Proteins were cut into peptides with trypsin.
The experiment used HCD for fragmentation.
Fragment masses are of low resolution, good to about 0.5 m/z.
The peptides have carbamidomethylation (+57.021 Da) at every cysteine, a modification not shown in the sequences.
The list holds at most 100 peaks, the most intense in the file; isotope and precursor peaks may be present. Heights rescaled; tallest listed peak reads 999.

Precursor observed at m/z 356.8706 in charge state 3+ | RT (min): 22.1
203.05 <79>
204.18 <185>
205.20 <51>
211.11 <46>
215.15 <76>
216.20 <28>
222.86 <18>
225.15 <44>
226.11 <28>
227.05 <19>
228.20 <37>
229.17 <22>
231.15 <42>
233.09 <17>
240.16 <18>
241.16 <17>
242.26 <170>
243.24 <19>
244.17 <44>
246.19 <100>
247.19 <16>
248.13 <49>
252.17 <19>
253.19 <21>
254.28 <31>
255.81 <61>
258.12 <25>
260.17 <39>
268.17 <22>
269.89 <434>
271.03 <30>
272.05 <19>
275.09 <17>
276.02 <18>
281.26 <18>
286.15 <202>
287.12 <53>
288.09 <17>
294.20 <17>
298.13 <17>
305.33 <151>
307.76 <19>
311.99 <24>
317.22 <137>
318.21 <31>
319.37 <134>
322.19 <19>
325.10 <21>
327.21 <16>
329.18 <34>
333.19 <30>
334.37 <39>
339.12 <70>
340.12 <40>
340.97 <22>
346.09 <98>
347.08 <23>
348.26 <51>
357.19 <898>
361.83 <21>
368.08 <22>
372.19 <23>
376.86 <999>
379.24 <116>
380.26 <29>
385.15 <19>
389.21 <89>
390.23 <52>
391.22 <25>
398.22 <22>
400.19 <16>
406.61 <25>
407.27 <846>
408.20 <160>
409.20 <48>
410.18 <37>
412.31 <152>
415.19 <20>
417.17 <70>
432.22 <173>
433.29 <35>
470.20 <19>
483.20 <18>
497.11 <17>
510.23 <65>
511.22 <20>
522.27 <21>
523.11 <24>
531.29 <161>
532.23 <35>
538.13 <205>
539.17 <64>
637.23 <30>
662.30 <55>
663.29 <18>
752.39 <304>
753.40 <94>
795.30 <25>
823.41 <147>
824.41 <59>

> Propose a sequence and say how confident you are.
RIHMVDAVK [99%]

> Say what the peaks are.
y2 (246.19), y3 (317.22), y4 (432.22), y5 (531.29), y6 (662.30), b3 (407.27), b3²⁺ (204.18), b4 (538.13), b4²⁺ (269.89), b5²⁺ (319.37), b6 (752.39), b6²⁺ (376.86), b7 (823.41), b7²⁺ (412.31), y2-H2O (228.20), b2-NH3 (253.19), b3-H2O (389.21), a2 (242.26), a3 (379.24), b3 13C (408.20), y4 13C (433.29), y5 13C (532.23), b4 13C (539.17), y6 13C (663.29), b6 13C (753.40), b7 13C (824.41)

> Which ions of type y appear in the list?
y2, y3, y4, y5 and y6.

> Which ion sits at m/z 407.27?
The identity of the m/z 407.27 peak is b3: the first 3 residues (RIH), charge 1+.

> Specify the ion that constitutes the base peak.
m/z 376.86 is labelled b6²⁺, which refers to the first 6 residues (RIHMVD), charge 2+.